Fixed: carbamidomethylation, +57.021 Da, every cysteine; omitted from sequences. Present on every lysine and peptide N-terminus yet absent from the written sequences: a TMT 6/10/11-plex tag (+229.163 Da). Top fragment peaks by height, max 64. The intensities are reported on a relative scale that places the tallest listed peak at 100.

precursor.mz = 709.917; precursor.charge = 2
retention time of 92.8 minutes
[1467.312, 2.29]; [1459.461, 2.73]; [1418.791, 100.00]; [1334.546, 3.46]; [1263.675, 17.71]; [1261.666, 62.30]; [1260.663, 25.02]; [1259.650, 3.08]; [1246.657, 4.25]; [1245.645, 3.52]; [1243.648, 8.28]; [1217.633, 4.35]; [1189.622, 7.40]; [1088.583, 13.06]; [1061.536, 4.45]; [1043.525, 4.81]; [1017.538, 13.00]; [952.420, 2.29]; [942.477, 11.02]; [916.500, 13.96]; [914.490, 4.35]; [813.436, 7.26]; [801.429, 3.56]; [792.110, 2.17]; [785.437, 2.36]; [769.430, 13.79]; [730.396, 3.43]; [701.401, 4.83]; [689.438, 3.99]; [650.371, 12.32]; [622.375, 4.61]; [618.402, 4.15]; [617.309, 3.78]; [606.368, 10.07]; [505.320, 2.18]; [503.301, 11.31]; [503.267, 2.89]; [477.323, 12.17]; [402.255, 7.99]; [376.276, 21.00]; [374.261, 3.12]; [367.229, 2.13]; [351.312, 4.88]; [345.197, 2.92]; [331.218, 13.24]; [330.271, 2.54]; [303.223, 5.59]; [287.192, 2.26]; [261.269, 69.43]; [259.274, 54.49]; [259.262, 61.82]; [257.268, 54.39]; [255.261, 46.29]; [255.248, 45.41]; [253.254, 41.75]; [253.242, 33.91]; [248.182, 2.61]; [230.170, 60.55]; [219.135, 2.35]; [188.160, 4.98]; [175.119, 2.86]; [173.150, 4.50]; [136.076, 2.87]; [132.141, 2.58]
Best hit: SADNLAIEK
Assignment confidence: fairly high, 90%
Chemical formula: C56[13C]8H109N13[15N]2O20; Theoretical neutral mass: 1417.8182 Da; Bonds covered: 6 of 8; Observed mass: 1417.819 Da
What each peak is:
* 230.170 = intact tag
* 376.276 = y1
* 503.267 = b3
* 505.320 = y2
* 617.309 = b4
* 618.402 = y3
* 689.438 = y4
* 701.401 = p-NH3++
* 730.396 = b5
* 801.429 = b6
Likely also present: TATFYETK/2 at m/z 709.90, with b2 402.255, y2 477.323, b3 503.301, y3 606.368, b4 650.371, y4 769.430, b5 813.436, y5 916.500, b6 942.477, b7 1043.525, y7 1088.583

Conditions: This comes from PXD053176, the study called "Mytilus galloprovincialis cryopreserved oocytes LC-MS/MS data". Source species: Mytilus galloprovincialis. Recorded for this sample: material: oocytes; multiplexed conditions: seawater control, DMSO 1.5 M, ethylene glycol 1.5 M, each cryoprotectant with flash freezing or monitored slow freezing; fraction: 4. Digestion of the proteins employed trypsin. MS/MS acquired on LTQ Orbitrap Elite.